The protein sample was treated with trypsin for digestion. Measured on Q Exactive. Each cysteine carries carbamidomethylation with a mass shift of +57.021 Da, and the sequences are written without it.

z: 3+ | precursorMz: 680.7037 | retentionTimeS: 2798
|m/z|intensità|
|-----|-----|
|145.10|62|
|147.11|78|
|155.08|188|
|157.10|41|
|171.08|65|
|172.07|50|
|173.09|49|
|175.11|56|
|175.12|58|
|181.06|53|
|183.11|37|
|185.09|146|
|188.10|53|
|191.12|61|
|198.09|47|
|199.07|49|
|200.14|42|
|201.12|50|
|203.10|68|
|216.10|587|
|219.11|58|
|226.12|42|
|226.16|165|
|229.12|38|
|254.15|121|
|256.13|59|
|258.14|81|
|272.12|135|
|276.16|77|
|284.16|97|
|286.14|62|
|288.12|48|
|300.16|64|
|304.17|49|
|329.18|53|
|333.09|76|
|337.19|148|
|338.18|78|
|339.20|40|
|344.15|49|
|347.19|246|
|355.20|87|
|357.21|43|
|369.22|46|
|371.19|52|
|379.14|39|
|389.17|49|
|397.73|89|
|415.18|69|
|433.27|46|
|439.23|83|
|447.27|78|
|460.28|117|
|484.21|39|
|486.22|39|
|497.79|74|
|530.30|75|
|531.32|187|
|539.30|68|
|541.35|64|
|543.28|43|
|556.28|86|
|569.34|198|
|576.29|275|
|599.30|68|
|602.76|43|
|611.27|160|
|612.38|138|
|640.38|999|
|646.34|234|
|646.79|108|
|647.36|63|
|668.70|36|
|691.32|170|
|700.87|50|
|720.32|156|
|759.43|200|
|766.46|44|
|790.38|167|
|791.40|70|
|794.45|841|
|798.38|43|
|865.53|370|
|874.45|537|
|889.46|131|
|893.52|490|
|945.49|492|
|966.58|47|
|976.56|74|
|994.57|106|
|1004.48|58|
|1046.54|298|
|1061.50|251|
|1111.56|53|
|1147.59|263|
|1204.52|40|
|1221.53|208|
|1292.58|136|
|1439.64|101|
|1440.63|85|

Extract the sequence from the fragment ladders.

The precursor is at m/z 680.7037, its charge is 3+, and its neutral mass is 2039.089 Da.

y ions, from the C-terminus, starting at water plus a proton (19.018):
y1 147.11: +128.09 = K
y2 276.16: +129.05 = E
y3 347.19: +71.03 = A
y4 460.28: +113.09 = L/I
y5 531.32: +71.04 = A
y6 646.34: +115.02 = D
y7 759.43: +113.09 = L/I
y8 874.45: +115.02 = D
y9 945.49: +71.04 = A
y10 1046.54: +101.05 = T
y11 1147.59: +101.05 = T
Delta mass, final y ion to intact peptide (MH+): 892.51 = a gap (residues unknown)

The b series is read from the N-terminus and starts from a proton (1.007):
b ion 569.34: +568.33 = a gap (residues unknown)
b ion 640.38: +71.04 = A
b ion 794.45: +154.07 = a gap consistent with G + P
b ion 893.52: +99.07 = V
b ion 994.57: +101.05 = T

Partial sequence: [568.33 Da]A[154.07 Da]VTTADLDALAEK. Read L as L or I.

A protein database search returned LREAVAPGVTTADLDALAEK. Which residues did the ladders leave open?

568.33 Da is LREAV, whose residues add up to 568.333.
154.07 Da is PG, whose residues add up to 154.074.
Calculated mass 2039.090 Da; observed 2039.089 Da.

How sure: firm, 99%
Identified fragments:
* 145.10 = internal TA-28
* 147.11 = y1
* 155.08 = internal PG
* 157.10 = internal GV
* 173.09 = internal TA
* 175.11 = internal TT-28
* 183.11 = internal VT-18
* 185.09 = internal TT-18
* 191.12 = b3-18^2
* 201.12 = internal VT
* 203.10 = internal TT
* 226.12 = internal APG
* 229.12 = internal DL
* 254.15 = internal PGV
* 258.14 = y2-18
* 276.16 = y2
* 288.12 = internal TAD
* 300.16 = internal EAV
* 329.18 = y3-18
* 339.20 = internal AVAP
* 344.15 = internal DLD
* 347.19 = y3
* 355.20 = internal PGVT
* 369.22 = b7^2
* 371.19 = internal EAVA
* 389.17 = internal TTAD
* 397.73 = b8^2
* 415.18 = internal ADLD
* 447.27 = b9^2
* 460.28 = y4
* 497.79 = b10^2
* 531.32 = y5
* 539.30 = b11-18^2
* 569.34 = b5
* 612.38 = a6
* 640.38 = b6
* 646.34 = y6
* 700.87 = y14^2
* 759.43 = y7
* 766.46 = a8
* 794.45 = b8
* 865.53 = a9
* 874.45 = y8
* 893.52 = b9
* 945.49 = y9
* 966.58 = a10
* 976.56 = b10-18
* 994.57 = b10
* 1046.54 = y10
* 1147.59 = y11
Another precursor seems to contribute: TNLDGVFACGDVVDHTYR/3 at m/z 680.31, with y1 175.12, b2 216.10, y2 338.18, y3 439.23, y4 576.29, y5 691.32, y6 790.38, y7 889.46, y8 1004.48, y9 1061.50, y10 1221.53, y11 1292.58, y12 1439.64